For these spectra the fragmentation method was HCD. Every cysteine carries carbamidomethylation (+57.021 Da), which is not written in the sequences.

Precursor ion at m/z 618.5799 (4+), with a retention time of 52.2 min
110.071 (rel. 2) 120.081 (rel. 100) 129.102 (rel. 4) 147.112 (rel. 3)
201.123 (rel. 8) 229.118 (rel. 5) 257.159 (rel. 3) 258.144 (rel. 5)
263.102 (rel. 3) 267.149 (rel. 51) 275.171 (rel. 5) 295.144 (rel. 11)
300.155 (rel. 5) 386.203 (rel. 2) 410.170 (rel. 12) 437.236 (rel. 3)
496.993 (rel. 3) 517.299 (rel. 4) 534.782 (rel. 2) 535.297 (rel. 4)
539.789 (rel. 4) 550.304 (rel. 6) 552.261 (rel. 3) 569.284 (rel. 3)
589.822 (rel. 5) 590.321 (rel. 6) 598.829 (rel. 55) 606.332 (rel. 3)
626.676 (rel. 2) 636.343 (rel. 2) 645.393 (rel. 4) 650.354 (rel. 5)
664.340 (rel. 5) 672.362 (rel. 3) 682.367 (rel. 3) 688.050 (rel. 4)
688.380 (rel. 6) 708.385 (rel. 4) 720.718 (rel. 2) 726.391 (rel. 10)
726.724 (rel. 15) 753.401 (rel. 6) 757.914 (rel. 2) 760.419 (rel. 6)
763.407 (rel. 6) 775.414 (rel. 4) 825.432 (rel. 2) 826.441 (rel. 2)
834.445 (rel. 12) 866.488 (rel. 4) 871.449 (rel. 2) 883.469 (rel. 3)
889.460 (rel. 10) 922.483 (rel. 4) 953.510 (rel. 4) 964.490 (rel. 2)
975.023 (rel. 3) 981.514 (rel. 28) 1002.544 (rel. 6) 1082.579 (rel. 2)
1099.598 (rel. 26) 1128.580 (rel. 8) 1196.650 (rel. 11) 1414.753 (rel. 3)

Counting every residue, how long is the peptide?
The peptide is 21 residues long.

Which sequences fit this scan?
FFDLALNHVAFPPLEDKLEQK (prob. 0.99)

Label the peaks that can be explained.
110.071: imm H | 120.081: imm F | 129.102: y1-18 | 147.112: y1 | 201.123: int. DL-28 | 229.118: int. DL | 257.159: y2-18 | 258.144: y2-17 | 263.102: int. FD | 267.149: a2 | 275.171: y2 | 295.144: b2 | 300.155: int. DLA | 386.203: y3-18 | 410.170: b3 | 437.236: int. PPLE | 517.299: y4 | 550.304: y9(2+) | 589.822: y10-18(2+) | 590.321: y10-17(2+) | 598.829: y10(2+) | 626.676: y16(3+) | 645.393: y5 | 650.354: y17(3+) | 672.362: y11(2+) | 688.050: y18(3+) | 688.380: y18(3+) M+1 | 726.391: y19(3+) | 726.724: y19(3+) M+1 | 760.419: y6 | 775.414: y20(3+) | 871.449: y7-18 | 889.460: y7 | 975.023: y17(2+) | 1002.544: y8 | 1082.579: y9-17 | 1099.598: y9 | 1128.580: b10 | 1196.650: y10 | 1414.753: y12

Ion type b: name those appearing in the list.
b2, b3 and b10.

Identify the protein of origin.
Signal recognition particle subunit SRP68 (SRP68, Q9UHB9), residues 590 to 610.

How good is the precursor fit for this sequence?
Error in ppm: +0.3 (calculated m/z 618.5797).